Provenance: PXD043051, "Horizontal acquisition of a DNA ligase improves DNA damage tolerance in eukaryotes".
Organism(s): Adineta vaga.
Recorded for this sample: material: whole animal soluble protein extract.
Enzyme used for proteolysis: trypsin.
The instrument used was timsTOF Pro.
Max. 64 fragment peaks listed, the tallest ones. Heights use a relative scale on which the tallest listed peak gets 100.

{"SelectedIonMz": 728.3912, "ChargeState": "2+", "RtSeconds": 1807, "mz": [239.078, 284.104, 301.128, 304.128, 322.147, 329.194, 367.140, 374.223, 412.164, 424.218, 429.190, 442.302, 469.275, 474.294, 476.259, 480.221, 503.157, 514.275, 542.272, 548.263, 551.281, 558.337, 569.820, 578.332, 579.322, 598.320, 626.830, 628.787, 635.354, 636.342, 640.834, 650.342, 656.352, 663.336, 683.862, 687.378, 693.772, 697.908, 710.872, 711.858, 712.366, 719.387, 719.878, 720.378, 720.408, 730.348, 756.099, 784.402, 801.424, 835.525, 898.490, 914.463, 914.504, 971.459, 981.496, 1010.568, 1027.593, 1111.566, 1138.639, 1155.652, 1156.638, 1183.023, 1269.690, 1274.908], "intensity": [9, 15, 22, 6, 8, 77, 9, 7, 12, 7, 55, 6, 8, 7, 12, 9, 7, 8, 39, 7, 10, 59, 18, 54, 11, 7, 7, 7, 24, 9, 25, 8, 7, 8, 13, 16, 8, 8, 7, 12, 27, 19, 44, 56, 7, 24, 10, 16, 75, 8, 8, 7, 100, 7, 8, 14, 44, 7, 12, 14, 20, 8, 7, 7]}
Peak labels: 284.104 [b2-NH3] | 301.128 [b2] | 329.194 [y3] | 412.164 [b3-NH3] | 429.190 [b3] | 469.275 [internal-NQLL] | 514.275 [a4] | 542.272 [b4] | 558.337 [y5] | 569.820 [y10-NH3²⁺] | 578.332 [y10²⁺] | 626.830 [y11-NH3²⁺] | 635.354 [y11²⁺] | 712.366 [y6-H2O] | 719.387 [p-H2O²⁺] | 719.878 [p-NH3²⁺] | 720.378 [p-NH3²⁺+i] | 784.402 [y7-NH3] | 801.424 [y7] | 914.504 [y8] | 981.496 [b8-H2O] | 1010.568 [y9-NH3] | 1027.593 [y9] | 1138.639 [y10-NH3] | 1155.652 [y10] | 1269.690 [y11]
Peptide call: WNQLLAD(cam)TKPGR, 0.70
Observed mass: 1454.768 Da